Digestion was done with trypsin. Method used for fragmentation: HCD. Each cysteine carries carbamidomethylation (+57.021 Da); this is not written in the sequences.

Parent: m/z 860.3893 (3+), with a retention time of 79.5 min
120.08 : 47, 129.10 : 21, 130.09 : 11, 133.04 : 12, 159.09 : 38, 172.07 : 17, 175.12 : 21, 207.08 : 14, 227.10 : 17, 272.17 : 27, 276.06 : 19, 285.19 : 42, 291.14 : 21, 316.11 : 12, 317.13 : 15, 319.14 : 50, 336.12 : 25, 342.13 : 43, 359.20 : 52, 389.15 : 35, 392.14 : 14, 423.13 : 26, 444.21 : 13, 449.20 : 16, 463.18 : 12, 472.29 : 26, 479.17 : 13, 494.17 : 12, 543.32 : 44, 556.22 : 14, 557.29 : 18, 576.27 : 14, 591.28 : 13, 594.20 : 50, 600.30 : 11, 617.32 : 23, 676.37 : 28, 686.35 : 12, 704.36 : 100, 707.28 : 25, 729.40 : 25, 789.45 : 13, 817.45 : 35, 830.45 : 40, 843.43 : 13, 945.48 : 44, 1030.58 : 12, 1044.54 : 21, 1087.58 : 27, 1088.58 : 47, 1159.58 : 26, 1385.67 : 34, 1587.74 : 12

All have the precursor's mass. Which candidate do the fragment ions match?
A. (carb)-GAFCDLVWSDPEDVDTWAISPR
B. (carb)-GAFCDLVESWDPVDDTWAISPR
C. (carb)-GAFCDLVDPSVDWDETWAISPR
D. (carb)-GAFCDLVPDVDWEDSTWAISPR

The answer is A. Match counts for b and y ions: 16 for A, 14 for B, 12 for C and 12 for D.

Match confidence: 99%
Peak annotations: {"120.08": "immonium F", "133.04": "immonium C(cam)", "159.09": "immonium W", "172.07": "b2", "175.12": "y1", "227.10": "PE internal", "272.17": "y2", "276.06": "CD internal", "291.14": "a3", "319.14": "b3", "342.13": "DPE internal", "359.20": "y3", "389.15": "CDL internal", "423.13": "FCD internal", "472.29": "y4", "479.17": "b4", "494.17": "AFCD internal", "543.32": "y5", "556.22": "PEDVD internal", "594.20": "b5", "707.28": "b6", "729.40": "y6", "830.45": "y7", "945.48": "y8", "1044.54": "y9", "1159.58": "y10", "1385.67": "y12"}